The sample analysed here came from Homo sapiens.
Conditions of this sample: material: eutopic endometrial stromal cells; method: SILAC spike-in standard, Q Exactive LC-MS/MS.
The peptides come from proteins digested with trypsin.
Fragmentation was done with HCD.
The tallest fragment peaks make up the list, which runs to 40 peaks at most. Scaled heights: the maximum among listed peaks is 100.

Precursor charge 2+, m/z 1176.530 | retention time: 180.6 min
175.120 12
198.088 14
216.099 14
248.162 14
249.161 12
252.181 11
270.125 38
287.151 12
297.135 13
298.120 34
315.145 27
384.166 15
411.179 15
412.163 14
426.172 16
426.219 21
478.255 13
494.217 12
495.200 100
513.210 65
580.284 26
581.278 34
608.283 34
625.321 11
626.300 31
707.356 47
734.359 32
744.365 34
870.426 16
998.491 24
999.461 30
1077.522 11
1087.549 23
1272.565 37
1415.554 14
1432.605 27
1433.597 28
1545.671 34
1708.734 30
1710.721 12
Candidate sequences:
  QWNTLYLC[Carbamidomethyl]GTDEYGTATETK selected as M+1 - good
Mods: carbamidomethylation on C8
Chemical formula: C102H151N25O37S
Calculated monoisotopic mass: 2350.0423 Da
Share of listed intensity explained: 57%
Protein: Methionine--tRNA ligase, cytoplasmic (MARS1, P56192)
Protein positions: 302-321
Order not shown by the fragments: Q1-W2, N3-L5, T10-D11, G14-A16, T17-E18, T19-K20
Fragment annotation:
198.088 → NT-18 internal
216.099 → NT internal
248.162 → y2
287.151 → a2
297.135 → b2-18
298.120 → b2-17
315.145 → b2
411.179 → b3-18
412.163 → b3-17
478.255 → y4
513.210 → b4-17
608.283 → y11^2+
625.321 → b5-18
626.300 → b5-17
707.356 → y7
870.426 → y8
999.461 → y9
1272.565 → y12
1415.554 → y13-17
1432.605 → y13
1433.597 → y13 M+1
1545.671 → y14
1708.734 → y15